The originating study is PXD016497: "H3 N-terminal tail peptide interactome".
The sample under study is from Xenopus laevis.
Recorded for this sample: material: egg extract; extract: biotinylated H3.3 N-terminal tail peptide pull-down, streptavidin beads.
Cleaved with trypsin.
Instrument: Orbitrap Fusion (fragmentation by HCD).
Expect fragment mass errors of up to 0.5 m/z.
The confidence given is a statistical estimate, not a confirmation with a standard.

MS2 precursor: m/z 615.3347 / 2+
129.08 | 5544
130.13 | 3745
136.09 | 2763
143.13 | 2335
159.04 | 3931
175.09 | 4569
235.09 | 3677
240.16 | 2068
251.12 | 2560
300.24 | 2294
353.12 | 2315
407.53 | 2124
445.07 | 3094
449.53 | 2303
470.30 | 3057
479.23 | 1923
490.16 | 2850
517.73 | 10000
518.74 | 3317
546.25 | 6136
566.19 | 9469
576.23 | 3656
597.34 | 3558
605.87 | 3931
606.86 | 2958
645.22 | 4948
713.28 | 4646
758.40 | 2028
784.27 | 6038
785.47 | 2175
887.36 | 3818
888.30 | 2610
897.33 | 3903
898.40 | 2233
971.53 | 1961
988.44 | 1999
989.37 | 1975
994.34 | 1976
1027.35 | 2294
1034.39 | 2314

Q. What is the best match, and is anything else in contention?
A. AGLTNQVTQAAR 99%

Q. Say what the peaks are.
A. b2 at 129.08; y1 at 175.09; y3-NH3 at 300.24; y4 at 445.07; y5 at 546.25; prec-H2O++ at 605.87; y6 at 645.22; y8 at 887.36; y8 isotope at 888.30; y9-NH3 at 971.53; y9 at 988.44

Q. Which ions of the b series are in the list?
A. b2.

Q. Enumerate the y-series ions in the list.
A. y1, y4, y5, y6, y8 and y9.

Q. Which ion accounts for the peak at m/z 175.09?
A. The peak at m/z 175.09 is assigned to y1, which represents the last residue (R), charge 1+.